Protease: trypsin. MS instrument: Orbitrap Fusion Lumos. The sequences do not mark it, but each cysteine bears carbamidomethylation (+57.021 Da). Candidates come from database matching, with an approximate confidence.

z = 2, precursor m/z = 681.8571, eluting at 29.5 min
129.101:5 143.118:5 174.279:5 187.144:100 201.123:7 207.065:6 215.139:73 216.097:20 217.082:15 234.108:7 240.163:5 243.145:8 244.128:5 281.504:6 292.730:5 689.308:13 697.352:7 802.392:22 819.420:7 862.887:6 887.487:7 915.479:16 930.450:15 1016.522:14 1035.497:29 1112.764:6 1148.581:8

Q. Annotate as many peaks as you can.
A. 234.108 (y2) | 819.420 (y7) | 1035.497 (y9) | 1148.581 (y10) | 215.139 (b2) | 887.487 (b8) | 1016.522 (b9) | 216.097 (y2-18) | 217.082 (y2-17) | 802.392 (y7-17) | 930.450 (y8-18) | 187.144 (a2) | 201.123 (int(IS)) | 243.145 (int(NK))

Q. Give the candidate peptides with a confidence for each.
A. TLISENKTELQS [0.99]

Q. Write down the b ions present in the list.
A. b2, b8 and b9.

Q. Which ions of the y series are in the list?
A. y2, y7, y9 and y10.